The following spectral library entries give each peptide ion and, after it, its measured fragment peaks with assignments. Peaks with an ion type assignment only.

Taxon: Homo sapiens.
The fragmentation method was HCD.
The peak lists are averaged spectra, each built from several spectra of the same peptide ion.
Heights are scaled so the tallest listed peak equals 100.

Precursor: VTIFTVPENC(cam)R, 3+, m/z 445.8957
	x 120.0807 abundance 71 assignment imm F
	x 173.1284 abundance 12 assignment a2
	x 175.1191 abundance 21 assignment y1
	x 183.1126 abundance 11 assignment b2-H2O
	x 187.1440 abundance 16 assignment int TI-CO
	x 199.1075 abundance 15 assignment int PE-CO
	x 201.1233 abundance 26 assignment b2
	x 215.1389 abundance 15 assignment int TI
	x 227.1021 abundance 9 assignment int PE
	x 231.1128 abundance 15 assignment int FT-H2O
	x 249.1231 abundance 9 assignment int FT
	x 296.1967 abundance 17 assignment b3-H2O
	x 318.1230 abundance 6 assignment y2-NH3
	x 338.1472 abundance 43 assignment y5²⁺
	x 341.1461 abundance 5 assignment int PEN
	x 344.1967 abundance 15 assignment int TIF-H2O
	x 362.2073 abundance 6 assignment int TIF
	x 432.1659 abundance 8 assignment y3-NH3
	x 449.1913 abundance 40 assignment y3
	x 544.3093 abundance 27 assignment b5-H2O
	x 560.2245 abundance 8 assignment y4-H2O
	x 578.2340 abundance 56 assignment y4
	x 658.2617 abundance 9 assignment y5-NH3
	x 675.2868 abundance 100 assignment y5
Reliability: confident